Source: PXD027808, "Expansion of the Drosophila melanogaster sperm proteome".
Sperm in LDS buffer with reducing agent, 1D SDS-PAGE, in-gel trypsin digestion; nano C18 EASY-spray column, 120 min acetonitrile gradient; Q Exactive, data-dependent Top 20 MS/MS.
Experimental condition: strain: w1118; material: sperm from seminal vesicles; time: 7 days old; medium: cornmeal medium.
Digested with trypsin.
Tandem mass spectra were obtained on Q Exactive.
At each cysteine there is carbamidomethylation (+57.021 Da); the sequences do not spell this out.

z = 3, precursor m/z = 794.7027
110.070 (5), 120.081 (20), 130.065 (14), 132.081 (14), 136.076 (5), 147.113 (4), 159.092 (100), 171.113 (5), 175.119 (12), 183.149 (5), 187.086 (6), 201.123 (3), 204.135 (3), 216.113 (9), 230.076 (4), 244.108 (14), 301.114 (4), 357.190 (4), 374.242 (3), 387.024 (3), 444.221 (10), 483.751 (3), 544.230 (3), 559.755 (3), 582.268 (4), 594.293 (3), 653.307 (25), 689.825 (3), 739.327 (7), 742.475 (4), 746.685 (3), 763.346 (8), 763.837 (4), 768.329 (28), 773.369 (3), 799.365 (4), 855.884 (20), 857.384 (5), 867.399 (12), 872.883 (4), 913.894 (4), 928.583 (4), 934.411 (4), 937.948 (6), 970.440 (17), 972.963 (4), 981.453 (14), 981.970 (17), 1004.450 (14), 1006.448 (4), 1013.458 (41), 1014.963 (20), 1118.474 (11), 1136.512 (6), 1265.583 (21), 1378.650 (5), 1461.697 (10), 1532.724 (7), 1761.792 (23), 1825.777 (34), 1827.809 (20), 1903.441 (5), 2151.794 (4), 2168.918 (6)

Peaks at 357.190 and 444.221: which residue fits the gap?
The two peaks differ by 87.031; this matches serine (S), residue mass 87.032.

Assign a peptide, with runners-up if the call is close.
1. IGWSLDNAM[Oxidation]IFNHVDAFMER (confidence 99%)

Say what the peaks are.
175.119	y1
582.268	y4
653.307	y5
768.329	y6
867.399	y7
559.755	y9++
1265.583	y10
689.825	y11++
763.346	y12++
855.884	y14++
1825.777	y15
1013.458	y17++
171.113	b2
357.190	b3
444.221	b4
1004.450	b9
1378.650	b12
1461.697	y12-CH4SO
1532.724	y13-CH4SO
1761.792	y15-CH4SO
981.453	y17-CH4SO++
799.365	b14-NH3++
773.369	prec-CH4SO+++
201.123	int SL
216.113	int GW-CO
230.076	int DN
244.108	int GW
301.114	int DNA
110.070	imm. H
120.081	imm. F
159.092	imm. W

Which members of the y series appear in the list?
y1, y4, y5, y6, y7, y9, y10, y11, y12, y14, y15 and y17.